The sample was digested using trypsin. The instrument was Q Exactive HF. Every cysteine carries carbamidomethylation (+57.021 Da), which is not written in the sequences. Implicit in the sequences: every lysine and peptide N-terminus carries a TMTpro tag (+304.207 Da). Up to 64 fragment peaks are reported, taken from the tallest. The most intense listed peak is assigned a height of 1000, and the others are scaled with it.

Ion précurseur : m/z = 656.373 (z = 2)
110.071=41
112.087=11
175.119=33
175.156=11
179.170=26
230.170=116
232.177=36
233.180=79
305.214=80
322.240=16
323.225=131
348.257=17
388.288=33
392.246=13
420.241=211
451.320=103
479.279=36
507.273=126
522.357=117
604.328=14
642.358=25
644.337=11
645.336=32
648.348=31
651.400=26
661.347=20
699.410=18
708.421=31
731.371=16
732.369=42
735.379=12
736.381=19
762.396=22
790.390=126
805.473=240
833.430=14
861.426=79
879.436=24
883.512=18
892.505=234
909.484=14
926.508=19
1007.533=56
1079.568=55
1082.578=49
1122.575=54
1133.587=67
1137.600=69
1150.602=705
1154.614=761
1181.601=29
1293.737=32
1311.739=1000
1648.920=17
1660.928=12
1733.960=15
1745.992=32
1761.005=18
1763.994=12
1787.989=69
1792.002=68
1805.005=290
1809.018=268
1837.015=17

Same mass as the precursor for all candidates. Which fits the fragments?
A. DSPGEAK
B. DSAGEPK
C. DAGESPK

The peptide is DSPGEAK (A). Matched b and y ions by option: 12 for A, 6 for B and 4 for C.

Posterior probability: 99%
Matched peaks: 451.320 [y1]; 522.357 [y2]; 651.400 [y3]; 708.421 [y4]; 805.473 [y5]; 892.505 [y6]; 420.241 [b1]; 507.273 [b2]; 604.328 [b3]; 661.347 [b4]; 790.390 [b5]; 861.426 [b6]; 392.246 [a1]; 479.279 [a2]; 762.396 [a5]; 833.430 [a6]; 1311.739 [precursor]; 305.214 [whole tag]